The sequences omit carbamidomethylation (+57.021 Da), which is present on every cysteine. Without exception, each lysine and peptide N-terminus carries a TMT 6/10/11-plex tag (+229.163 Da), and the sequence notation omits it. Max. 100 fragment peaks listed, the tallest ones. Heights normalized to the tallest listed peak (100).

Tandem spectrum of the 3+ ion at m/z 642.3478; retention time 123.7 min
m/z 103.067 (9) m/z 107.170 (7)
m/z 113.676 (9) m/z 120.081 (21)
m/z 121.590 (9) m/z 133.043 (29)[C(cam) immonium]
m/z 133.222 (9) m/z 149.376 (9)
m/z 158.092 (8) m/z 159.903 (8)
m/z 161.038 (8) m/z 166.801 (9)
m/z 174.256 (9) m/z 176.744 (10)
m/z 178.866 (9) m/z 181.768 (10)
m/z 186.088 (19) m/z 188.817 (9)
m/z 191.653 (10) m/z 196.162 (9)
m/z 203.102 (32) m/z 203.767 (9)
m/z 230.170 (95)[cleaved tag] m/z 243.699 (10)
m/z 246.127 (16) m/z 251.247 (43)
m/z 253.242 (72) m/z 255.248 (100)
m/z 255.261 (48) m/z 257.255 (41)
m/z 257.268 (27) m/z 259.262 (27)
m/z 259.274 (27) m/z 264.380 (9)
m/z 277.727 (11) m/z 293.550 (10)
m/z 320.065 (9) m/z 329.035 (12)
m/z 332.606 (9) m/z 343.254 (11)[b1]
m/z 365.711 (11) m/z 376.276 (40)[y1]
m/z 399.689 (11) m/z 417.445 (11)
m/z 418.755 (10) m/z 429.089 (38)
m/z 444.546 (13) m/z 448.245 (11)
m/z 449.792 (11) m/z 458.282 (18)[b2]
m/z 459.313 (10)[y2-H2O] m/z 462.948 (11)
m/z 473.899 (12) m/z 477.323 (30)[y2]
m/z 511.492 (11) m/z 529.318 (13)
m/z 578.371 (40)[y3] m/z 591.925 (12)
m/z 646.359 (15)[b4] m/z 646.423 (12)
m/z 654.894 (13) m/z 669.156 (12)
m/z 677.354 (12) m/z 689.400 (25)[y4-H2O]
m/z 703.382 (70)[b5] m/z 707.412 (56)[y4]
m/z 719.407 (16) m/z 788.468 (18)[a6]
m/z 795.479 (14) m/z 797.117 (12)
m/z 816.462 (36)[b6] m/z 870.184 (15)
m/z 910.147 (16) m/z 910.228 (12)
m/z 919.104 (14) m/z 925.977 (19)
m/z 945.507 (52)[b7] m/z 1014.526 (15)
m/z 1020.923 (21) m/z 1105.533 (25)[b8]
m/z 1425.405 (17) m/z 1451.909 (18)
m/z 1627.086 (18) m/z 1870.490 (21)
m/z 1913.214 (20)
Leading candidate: LDSTGLECIETTK (prob. 0.99)
Chemical formula: C76[13C]8H143N17[15N]2O29S; Precursor mass error: -0.7 ppm; Share of listed intensity explained: 33%; Backbone bonds with an ion: 11 of 12; Protein: Fibrillin-1 (A0A3Q2E0A0); Residues: 822-834; Measured neutral mass: 1924.022 Da; Order not shown by the fragments: S3-T4

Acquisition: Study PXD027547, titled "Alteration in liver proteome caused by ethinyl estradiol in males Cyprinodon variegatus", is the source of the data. Species: Cyprinodon variegatus. Sample details: run type: fraction series; material: liver; sex: male; TMT mix: 5 ethinyl estradiol 100 ng/L pools and 5 solvent control (DMSO) pools; time: 7 days exposure. Digestion enzyme: trypsin. Analysis was carried out on LTQ Orbitrap Elite.